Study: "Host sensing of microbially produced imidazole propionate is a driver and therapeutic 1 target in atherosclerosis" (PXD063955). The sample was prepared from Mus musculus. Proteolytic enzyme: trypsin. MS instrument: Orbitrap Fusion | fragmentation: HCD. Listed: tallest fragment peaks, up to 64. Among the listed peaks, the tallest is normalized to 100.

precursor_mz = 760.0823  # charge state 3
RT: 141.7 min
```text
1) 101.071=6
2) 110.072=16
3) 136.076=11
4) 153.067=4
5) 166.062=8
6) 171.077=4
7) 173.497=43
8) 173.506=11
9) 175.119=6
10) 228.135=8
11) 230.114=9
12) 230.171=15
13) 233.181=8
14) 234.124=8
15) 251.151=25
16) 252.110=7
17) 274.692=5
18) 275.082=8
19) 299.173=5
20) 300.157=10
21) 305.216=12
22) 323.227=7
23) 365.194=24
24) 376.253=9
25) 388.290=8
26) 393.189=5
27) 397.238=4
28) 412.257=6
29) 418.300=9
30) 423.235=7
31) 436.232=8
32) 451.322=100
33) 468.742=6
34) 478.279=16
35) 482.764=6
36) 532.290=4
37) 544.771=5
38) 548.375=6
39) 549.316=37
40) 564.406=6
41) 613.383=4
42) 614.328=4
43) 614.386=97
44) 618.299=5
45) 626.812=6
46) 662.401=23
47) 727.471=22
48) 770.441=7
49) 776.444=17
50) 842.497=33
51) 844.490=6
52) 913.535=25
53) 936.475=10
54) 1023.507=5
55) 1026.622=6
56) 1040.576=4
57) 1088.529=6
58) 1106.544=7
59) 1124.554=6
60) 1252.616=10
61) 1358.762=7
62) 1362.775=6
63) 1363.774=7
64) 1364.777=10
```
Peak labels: 451.322 (y(1) +K[+304.2071]), 614.386 (y(2) +Y), 727.471 (y(3) +L), 842.497 (y(4) +D), 913.535 (y(5) +A), 1026.622 (y(6) +L), 251.151 (b(2) +IH), 365.194 (b(3) +N), 478.279 (b(4) +L), 549.316 (b(5) +A), 662.401 (b(6) +L), 776.444 (b(7) +N), 936.475 (b(8) +C[+57.0215]), 468.742 (b(8)++), 1023.507 (b(9) +S), 1124.554 (b(10) +T), 1252.616 (b(11) +Q), 626.812 (b(11)++), 532.290 (b(5)-NH3), 1106.544 (b(10)-H2O), 618.299 (b(11)-NH3++), 228.135 (NL internal), 230.114 (TQ internal), 252.110 (HN internal), 275.082 (NC[+57.0215] internal), 299.173 (NLA internal), 300.157 (LAD internal), 412.257 (NLAL internal), 436.232 (HNLA internal), 101.071 (immonium Q), 110.072 (immonium H), 136.076 (immonium Y), 305.216 (tag ion)
Match: IHNLALNC[+57.0215]STQLADLYK[+304.2071]
How sure: 0.90
Modifications: carbamidomethylation on C8 and a TMTpro tag on K17
Mass error: +6.1 ppm
From protein: SEC24 homolog D, COPII coat complex component (Sec24d, Q6NXL1)
Species: Mus musculus
Precursor neutral mass: 2277.225 Da
Residues the ladder does not order: I1-H2